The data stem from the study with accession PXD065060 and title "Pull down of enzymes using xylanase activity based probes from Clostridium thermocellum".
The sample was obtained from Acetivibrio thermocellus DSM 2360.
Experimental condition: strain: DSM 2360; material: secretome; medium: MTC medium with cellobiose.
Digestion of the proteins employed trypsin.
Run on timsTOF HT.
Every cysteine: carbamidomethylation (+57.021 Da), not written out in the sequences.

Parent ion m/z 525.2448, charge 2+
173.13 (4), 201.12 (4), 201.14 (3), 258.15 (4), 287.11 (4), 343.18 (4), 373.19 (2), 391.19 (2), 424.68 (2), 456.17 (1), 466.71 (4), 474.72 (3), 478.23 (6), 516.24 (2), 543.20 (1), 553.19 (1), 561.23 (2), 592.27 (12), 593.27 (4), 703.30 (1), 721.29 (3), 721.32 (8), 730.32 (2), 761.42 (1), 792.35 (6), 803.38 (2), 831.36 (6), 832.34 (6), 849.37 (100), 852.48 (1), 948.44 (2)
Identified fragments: a2 = 173.13; b2 = 201.12; b3 = 258.15; y3-H2O = 373.19; y3 = 391.19; y9²⁺ = 474.72; y4 = 478.23; p-H2O²⁺ = 516.24; y5 = 592.27; y6-H2O = 703.30; y6 = 721.32; y7 = 792.35; y8-H2O = 831.36; y8-NH3 = 832.34; y8 = 849.37; y9 = 948.44
Suggested sequence: TVGAENSESR 99%
Modified residues: none; Monoisotopic mass: 1048.4785 Da; Precursor mass error: -3.3 ppm; Cleavages seen: 7 of 9; Organism: Acetivibrio thermocellus; Stretches of unproven order: E8-R10